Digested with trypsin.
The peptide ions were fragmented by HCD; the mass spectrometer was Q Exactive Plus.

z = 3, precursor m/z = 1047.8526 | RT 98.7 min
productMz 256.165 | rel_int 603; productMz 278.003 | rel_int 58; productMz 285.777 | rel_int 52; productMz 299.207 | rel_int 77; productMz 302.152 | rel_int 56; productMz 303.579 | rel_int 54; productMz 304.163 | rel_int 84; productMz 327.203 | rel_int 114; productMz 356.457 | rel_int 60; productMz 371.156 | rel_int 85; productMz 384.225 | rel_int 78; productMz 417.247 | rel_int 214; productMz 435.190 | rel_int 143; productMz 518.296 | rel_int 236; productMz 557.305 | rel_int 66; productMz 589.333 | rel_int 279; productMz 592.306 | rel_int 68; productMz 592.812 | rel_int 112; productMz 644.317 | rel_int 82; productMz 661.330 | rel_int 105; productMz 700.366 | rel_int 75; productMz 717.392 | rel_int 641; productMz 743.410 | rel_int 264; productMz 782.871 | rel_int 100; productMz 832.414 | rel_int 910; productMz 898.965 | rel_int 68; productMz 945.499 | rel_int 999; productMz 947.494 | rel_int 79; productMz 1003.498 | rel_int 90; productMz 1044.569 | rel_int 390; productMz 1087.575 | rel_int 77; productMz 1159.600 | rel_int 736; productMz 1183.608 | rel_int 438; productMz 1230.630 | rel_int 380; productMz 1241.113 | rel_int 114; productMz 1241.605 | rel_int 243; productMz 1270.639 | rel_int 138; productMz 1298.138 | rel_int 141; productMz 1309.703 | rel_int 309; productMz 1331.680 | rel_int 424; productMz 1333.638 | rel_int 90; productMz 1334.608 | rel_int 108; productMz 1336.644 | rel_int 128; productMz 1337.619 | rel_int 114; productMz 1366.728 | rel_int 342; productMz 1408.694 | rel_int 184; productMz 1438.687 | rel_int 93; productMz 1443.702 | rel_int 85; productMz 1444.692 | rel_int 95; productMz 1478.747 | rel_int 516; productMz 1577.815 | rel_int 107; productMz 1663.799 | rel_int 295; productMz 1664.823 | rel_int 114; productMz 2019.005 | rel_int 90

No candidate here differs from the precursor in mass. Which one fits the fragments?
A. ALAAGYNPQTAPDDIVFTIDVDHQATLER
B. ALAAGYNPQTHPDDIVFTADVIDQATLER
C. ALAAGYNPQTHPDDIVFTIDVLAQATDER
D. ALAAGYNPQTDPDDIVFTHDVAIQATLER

ALAAGYNPQTHPDDIVFTADVIDQATLER, option B. Matches (b and y ions) = 12 for A, 23 for B, 16 for C and 12 for D.

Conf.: very strong, 99%
Peak assignments: 256.165 = b3; 299.207 = a4; 304.163 = y2; 327.203 = b4; 384.225 = b5; 417.247 = y3; 435.190 = int(FTAD); 518.296 = y4; 589.333 = y5; 661.330 = b7; 700.366 = y6-NH3; 717.392 = y6; 782.871 = b15^2+; 832.414 = y7; 945.499 = y8; 1044.569 = y9; 1159.600 = y10; 1230.630 = y11; 1241.113 = y22^2+; 1241.605 = y22^2+ isotope; 1298.138 = y23^2+; 1331.680 = y12; 1336.644 = b13; 1443.702 = y26^2+; 1478.747 = y13; 1577.815 = y14; 1663.799 = b16